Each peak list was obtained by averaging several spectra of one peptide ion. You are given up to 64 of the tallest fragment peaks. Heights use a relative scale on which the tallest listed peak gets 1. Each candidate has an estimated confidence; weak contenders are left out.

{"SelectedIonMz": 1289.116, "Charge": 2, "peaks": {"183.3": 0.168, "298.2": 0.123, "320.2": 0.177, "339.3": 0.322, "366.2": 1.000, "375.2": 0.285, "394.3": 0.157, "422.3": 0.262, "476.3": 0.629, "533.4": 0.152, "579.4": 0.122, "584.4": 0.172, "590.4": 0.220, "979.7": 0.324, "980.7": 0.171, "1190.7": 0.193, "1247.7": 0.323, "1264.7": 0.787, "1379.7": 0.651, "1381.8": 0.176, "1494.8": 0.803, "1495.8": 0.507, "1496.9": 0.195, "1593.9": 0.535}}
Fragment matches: 375.2 y3 +EAR | 476.3 y4 +T | 979.7 y8 | 1264.7 y11 +GNN | 1379.7 y12 +N(deam) | 1494.8 y13 +D | 1593.9 y14 +V | 366.2 b3 +AFF | 1190.7 y10-NH3 | 1247.7 y11-NH3 | 584.4 a5 | 980.7 y8 iso1 | 1495.8 y13 iso1
Candidates, best first: {"AFFVFGDSLVDN(deam)GNNNYLLTEAR": "fairly confident"}
Modified residues: deamidation on N12; Elemental formula: C116H169N29O38; Explained intensity: 75%

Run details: organism=Zea mays. These are HCD spectra. Expect fragment mass errors of up to 0.5 m/z.